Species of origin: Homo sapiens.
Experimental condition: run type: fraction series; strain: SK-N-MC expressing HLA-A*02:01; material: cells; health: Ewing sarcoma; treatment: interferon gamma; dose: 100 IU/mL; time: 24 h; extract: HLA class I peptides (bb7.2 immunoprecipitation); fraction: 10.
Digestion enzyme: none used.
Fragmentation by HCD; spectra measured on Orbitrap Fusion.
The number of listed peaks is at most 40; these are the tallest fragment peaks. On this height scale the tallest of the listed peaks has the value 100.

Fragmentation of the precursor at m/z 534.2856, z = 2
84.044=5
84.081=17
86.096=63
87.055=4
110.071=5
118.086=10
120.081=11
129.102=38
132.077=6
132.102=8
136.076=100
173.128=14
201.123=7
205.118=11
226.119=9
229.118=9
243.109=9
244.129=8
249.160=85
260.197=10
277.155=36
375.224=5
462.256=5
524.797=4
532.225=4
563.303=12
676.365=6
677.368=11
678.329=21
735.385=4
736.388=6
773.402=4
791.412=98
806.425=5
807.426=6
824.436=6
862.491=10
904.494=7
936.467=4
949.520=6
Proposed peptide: YILDTSDKL
Confidence: 0.99
Modifications: none; Elemental formula: C48H78N10O17; Calculated monoisotopic mass: 1066.5546 Da; Mass error: +1.9 ppm; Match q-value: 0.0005; Protein: Protein mono-ADP-ribosyltransferase TIPARP (TIPARP, Q7Z3E1); Location: 198-206; Neutral mass: 1066.557 Da; Order not shown by the fragments: none
Assignments: imm. K-NH3 at 84.081; imm. L/I at 86.096; y1 at 132.102; imm. Y at 136.076; internal LD-CO at 201.123; internal LD at 229.118; internal DK at 244.129; a2 at 249.160; y2 at 260.197; b2 at 277.155; y3 at 375.224; y4 at 462.256; y5 at 563.303; y6 at 678.329; y7-H2O at 773.402; y7 at 791.412; y8 at 904.494; b8 at 936.467